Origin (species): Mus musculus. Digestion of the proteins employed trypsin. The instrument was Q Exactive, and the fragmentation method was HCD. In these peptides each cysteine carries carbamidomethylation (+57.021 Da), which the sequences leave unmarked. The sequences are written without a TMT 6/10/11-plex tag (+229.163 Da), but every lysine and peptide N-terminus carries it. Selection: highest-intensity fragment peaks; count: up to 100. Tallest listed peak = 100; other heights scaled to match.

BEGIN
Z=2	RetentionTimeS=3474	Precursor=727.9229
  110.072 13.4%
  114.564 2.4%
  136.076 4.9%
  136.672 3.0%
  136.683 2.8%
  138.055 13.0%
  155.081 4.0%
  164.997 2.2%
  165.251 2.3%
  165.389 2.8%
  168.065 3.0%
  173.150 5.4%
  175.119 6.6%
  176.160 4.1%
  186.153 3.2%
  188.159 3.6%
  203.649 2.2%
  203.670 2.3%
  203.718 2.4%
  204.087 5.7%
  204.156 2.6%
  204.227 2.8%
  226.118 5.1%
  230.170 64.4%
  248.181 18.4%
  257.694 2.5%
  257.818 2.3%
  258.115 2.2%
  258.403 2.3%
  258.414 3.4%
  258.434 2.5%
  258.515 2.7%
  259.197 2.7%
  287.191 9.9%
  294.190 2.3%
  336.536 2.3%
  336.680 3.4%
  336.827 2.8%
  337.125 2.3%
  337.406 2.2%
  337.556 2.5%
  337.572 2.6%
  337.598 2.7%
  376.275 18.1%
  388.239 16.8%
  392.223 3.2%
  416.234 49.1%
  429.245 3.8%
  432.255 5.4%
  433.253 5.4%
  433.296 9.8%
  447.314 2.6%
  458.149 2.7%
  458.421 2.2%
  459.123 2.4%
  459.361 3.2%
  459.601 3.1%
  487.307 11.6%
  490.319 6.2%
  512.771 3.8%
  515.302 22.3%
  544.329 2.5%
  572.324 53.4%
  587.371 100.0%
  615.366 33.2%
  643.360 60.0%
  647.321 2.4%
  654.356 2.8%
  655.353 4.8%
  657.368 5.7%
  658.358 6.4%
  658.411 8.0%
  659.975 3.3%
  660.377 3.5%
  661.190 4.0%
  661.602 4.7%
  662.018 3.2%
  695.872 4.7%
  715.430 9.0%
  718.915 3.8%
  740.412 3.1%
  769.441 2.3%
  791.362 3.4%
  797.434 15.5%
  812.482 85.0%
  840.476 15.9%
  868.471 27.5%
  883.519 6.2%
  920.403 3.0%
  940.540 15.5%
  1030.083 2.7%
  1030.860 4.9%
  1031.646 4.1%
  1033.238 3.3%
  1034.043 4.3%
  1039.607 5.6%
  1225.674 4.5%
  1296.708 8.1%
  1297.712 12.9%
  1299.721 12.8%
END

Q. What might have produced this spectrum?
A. GEVGAPGAPGGK (prob. 0.99)

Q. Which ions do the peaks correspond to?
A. internal-PG 155.081 | internal-GAP 226.118 | intact tag 230.170 | a1 259.197 | b1 287.191 | y1 376.275 | a2 388.239 | b2 416.234 | y2 433.296 | a3 487.307 | y3 490.319 | b3 515.302 | a4 544.329 | b4 572.324 | y4 587.371 | a5 615.366 | b5 643.360 | y5 658.411 | y6 715.430 | parent-18^2 718.915 | b6 740.412 | a7 769.441 | b7 797.434 | y7 812.482 | a8 840.476 | b8 868.471 | y8 883.519 | y9 940.540 | y10 1039.607

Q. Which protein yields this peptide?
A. Collagen alpha-1(III) chain (Col3a1, P08121), residues 662 to 673.